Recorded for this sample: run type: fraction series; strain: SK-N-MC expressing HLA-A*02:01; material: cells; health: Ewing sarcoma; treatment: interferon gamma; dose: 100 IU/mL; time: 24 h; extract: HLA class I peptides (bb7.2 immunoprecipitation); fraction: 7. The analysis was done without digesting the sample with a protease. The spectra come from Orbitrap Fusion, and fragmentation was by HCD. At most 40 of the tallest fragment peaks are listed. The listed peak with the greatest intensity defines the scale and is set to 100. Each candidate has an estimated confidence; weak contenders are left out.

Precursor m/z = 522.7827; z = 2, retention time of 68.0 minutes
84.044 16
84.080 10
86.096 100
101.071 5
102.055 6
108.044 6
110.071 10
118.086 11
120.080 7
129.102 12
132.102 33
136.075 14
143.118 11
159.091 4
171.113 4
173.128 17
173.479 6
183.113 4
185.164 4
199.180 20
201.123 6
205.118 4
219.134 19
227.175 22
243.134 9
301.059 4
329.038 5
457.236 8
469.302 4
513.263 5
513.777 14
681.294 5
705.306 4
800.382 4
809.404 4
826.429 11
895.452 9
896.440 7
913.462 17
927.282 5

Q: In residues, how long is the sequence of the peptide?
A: 9 residues long.

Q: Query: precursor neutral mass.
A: By the relation M = (m/z − 1.00728) × 2, M is 1043.551 Da.

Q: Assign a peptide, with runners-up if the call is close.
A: ILIENDQSI [good]; or LLLNENESL [speculative]
More than one peptide fits the precursor and some of the fragments.

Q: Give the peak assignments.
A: 84.044 -> E-H2O immonium, 86.096 -> L/I immonium, 101.071 -> Q immonium, 102.055 -> E immonium, 132.102 -> y1+, 199.180 -> a2+, 201.123 -> y2-H2O+, 219.134 -> y2+, 227.175 -> b2+, 243.134 -> internal IE, 469.302 -> b4+, 513.777 -> parent-H2O++, 705.306 -> y6+, 800.382 -> y7-H2O+, 809.404 -> b7-NH3+, 826.429 -> b7+, 895.452 -> b8-H2O+, 896.440 -> b8-NH3+, 913.462 -> b8+

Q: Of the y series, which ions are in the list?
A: y1, y2 and y6.

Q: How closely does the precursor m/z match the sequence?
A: Expected m/z 522.7822; deviation +0.9 ppm.